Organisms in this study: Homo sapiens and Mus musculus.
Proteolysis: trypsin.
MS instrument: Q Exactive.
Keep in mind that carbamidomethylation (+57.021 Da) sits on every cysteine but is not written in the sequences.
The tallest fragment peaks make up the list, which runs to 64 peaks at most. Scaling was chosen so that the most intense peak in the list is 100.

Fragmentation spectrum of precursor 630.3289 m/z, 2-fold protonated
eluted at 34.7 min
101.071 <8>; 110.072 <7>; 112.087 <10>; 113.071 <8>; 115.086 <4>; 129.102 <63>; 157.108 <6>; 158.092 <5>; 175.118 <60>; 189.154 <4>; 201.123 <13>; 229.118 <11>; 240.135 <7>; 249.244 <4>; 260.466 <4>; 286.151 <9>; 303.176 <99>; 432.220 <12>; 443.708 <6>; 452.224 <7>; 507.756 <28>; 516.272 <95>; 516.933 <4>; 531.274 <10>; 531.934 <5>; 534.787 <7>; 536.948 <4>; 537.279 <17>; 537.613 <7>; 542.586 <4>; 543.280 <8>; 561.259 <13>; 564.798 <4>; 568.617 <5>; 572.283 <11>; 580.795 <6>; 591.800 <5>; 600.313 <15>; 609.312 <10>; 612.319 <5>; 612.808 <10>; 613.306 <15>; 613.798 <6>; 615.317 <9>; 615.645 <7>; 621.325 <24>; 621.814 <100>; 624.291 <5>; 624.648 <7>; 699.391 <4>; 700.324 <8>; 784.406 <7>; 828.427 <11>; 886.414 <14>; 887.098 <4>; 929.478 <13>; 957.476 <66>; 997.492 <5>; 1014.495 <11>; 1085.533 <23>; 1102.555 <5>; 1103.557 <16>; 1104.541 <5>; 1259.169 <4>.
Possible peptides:
  VEKWREEQR 0.99
Chemical formula: C54H86N18O17
Precursor mass error: +1.1 ppm
Explained intensity: 66%
Cleavages seen: 7 of 8
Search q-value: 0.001
Observed mass: 1258.643 Da
Marked peaks: 175.118 [y1+]; 303.176 [y2+]; 432.220 [y3+]; 561.259 [y4+]; 452.224 [y6++]; 516.272 [y7++]; 580.795 [y8++]; 229.118 [b2+]; 699.391 [b5+]; 828.427 [b6+]; 957.476 [b7+]; 1085.533 [b8+]; 157.108 [y1-H2O+]; 158.092 [y1-NH3+]; 286.151 [y2-NH3+]; 886.414 [y6-NH3+]; 443.708 [y6-NH3++]; 507.756 [y7-NH3++]; 572.283 [y8-NH3++]; 201.123 [a2+]; 929.478 [a7+]; 621.325 [precursor-H2O++]; 621.814 [precursor-NH3++]; 101.071 [imm(Q)]; 112.087 [imm(R-NH3)]